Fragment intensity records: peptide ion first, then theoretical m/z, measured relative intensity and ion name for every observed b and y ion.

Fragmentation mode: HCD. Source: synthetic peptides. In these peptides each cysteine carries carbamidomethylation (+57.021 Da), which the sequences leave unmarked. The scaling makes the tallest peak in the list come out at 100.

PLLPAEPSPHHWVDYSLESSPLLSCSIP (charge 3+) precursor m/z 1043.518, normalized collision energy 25
1507.242 | 22% b27²⁺; 1450.700 | 24% b26²⁺; 1407.184 | 9% b25²⁺; 1327.168 | 29% b24²⁺; 1283.652 | 66% b23²⁺
1227.110 | 100% b22²⁺; 1122.042 | 98% b20²⁺; 1114.028 | 10% y19²⁺; 1078.526 | 19% b19²⁺; 1035.010 | 73% b18²⁺
970.489 | 25% b17²⁺; 870.431 | 12% b15²⁺; 731.385 | 6% b13²⁺; 621.361 | 11% b6; 324.228 | 57% b3
229.155 | 6% y2; 211.144 | 46% b2; 116.071 | 50% y1

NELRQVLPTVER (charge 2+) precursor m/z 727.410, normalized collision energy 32
1279.700 | 22% b11; 1150.658 | 5% b10; 1051.589 | 5% b9; 941.541 | 19% y8; 853.489 | 29% b7
813.483 | 14% y7; 740.405 | 8% b6; 714.414 | 19% y6; 641.337 | 4% b5; 605.867 | 100% y10²⁺
601.330 | 25% y5; 549.325 | 3% y9²⁺; 513.278 | 10% b4; 370.706 | 2% b6²⁺; 357.177 | 5% b3
304.162 | 3% y2; 244.093 | 15% b2; 175.119 | 48% y1

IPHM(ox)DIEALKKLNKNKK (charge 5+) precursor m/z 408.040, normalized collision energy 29
1000.663 | 2% y8; 923.429 | 2% b8; 872.568 | 14% y7; 844.990 | 2% y14²⁺; 771.472 | 4% y13²⁺
744.473 | 12% y6; 713.959 | 5% y12²⁺; 657.417 | 60% y11²⁺; 631.389 | 37% y5; 610.265 | 33% b5
609.349 | 37% y15³⁺; 592.896 | 100% y10²⁺; 563.662 | 15% y14³⁺; 557.377 | 44% y9²⁺; 517.346 | 8% y4
514.651 | 5% y13³⁺; 500.835 | 54% y8²⁺; 476.308 | 17% y12³⁺; 438.614 | 10% y11³⁺; 436.787 | 21% y7²⁺
395.599 | 44% y10³⁺; 389.251 | 16% y3; 371.920 | 11% y9³⁺; 348.203 | 3% b3; 334.226 | 2% y8³⁺
316.198 | 3% y5²⁺; 305.636 | 11% b5²⁺; 275.208 | 32% y2; 259.176 | 3% y4²⁺; 211.144 | 3% b2
174.605 | 2% b3²⁺; 173.120 | 1% y4³⁺; 147.113 | 50% y1

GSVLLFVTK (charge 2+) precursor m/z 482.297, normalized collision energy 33
819.534 | 16% y7; 720.465 | 100% y6; 607.381 | 85% y5; 494.297 | 49% y4; 470.297 | 1% b5
360.736 | 1% y6²⁺; 357.213 | 8% b4; 347.229 | 29% y3; 248.160 | 50% y2; 244.129 | 19% b3
147.113 | 12% y1; 145.061 | 12% b2

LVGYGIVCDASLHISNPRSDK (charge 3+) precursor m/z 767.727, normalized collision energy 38
1698.823 | 12% y15; 1599.754 | 24% y14; 1439.724 | 17% y13; 1324.697 | 26% y12; 1253.660 | 29% y11
1166.628 | 24% y10; 1053.544 | 86% y9; 1045.010 | 7% y19²⁺; 934.968 | 7% y17²⁺; 916.485 | 68% y8
850.427 | 11% b16²⁺; 849.915 | 13% y15²⁺; 803.401 | 100% y7; 800.381 | 16% y14²⁺; 716.369 | 22% y6
662.852 | 11% y12²⁺; 602.326 | 50% y5; 527.275 | 21% y9²⁺; 490.266 | 13% b5; 270.181 | 46% b3
213.160 | 74% b2; 147.113 | 22% y1

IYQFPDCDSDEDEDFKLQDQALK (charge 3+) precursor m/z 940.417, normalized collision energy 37
1449.722 | 19% y12; 1334.695 | 17% y11; 1090.625 | 32% y9; 943.557 | 21% y8; 815.462 | 64% y7
702.378 | 46% y6; 574.320 | 44% y5; 459.293 | 55% y4; 405.213 | 100% b3; 331.234 | 26% y3
277.155 | 86% b2; 260.197 | 38% y2; 147.113 | 53% y1

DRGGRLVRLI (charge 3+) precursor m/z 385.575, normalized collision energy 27
754.432 | 1% b7; 613.440 | 30% y5; 500.355 | 49% y4; 455.770 | 9% b8²⁺; 442.295 | 100% y8²⁺
413.785 | 5% y7²⁺; 401.287 | 29% y3; 377.720 | 22% b7²⁺; 329.157 | 2% b3; 307.223 | 5% y5²⁺
271.643 | 58% b5²⁺; 250.681 | 3% y4²⁺; 245.186 | 9% y2; 132.102 | 21% y1

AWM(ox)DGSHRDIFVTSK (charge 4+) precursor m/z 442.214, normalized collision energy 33
809.440 | 4% y7; 754.862 | 19% y13²⁺; 681.344 | 46% y12²⁺; 666.793 | 12% b11²⁺; 623.831 | 50% y11²⁺
595.320 | 11% y10²⁺; 593.259 | 13% b10²⁺; 581.329 | 30% y5; 551.804 | 19% y9²⁺; 536.717 | 31% b9²⁺
503.577 | 4% y13³⁺; 483.274 | 10% y8²⁺; 454.565 | 3% y12³⁺; 434.261 | 45% y4; 397.216 | 3% y10³⁺
368.205 | 3% y9³⁺; 358.147 | 3% b9³⁺; 335.193 | 100% y3; 291.168 | 4% y5²⁺; 258.124 | 37% b2
234.145 | 88% y2; 147.113 | 81% y1